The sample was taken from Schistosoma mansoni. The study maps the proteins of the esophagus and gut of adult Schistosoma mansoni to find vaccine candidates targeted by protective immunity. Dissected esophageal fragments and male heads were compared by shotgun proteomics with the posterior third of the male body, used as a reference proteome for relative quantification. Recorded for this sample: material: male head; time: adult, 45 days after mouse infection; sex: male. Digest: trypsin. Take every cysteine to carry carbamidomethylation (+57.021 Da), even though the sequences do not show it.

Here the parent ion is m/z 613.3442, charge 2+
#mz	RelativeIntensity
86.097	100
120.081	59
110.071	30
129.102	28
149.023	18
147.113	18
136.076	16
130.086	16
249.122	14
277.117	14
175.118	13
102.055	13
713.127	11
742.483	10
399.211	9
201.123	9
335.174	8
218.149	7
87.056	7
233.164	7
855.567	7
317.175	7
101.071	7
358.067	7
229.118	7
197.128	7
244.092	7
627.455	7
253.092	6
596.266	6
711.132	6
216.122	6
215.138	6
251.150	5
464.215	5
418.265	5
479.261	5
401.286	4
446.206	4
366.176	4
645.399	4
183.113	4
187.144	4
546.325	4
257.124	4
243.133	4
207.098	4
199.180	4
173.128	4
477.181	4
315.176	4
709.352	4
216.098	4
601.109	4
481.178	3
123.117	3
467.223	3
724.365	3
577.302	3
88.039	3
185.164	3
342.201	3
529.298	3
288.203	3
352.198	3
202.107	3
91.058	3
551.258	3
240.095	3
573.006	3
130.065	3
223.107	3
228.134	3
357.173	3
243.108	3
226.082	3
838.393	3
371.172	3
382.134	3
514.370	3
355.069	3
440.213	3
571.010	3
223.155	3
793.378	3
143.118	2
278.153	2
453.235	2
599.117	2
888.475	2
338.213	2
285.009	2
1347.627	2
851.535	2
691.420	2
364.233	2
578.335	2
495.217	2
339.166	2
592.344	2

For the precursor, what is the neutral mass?
1224.674 Da, obtained as 2 × (m/z − 1.00728).

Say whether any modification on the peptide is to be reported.
Yes, it bears cyclisation to pyroglutamate on the N-terminus.

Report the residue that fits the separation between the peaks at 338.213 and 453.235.
The gap is 115.022, which matches aspartate (D), residue mass 115.027.

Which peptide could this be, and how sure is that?
[Gln->pyro-Glu]-QLLDQVQSIAK
ID confidence: 99%

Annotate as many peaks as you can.
86.10 imm L/I, 88.04 imm D, 101.07 imm Q, 129.10 y1-H2O, 130.09 y1-NH3, 147.11 y1, 197.13 a2, 201.12 y2-NH3, 218.15 y2, 338.21 b3, 342.20 int. LLD, 418.27 y4, 453.24 b4, 529.30 y5-NH3, 546.33 y5, 645.40 y6, 888.48 y8

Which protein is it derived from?
Putative transmembrane transport protein (G4V9Y3), residues 146 to 156.

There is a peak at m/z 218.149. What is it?
mz=218.149; ion=y2; description=the last 2 residues (AK), charge 1+

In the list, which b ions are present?
b3 and b4.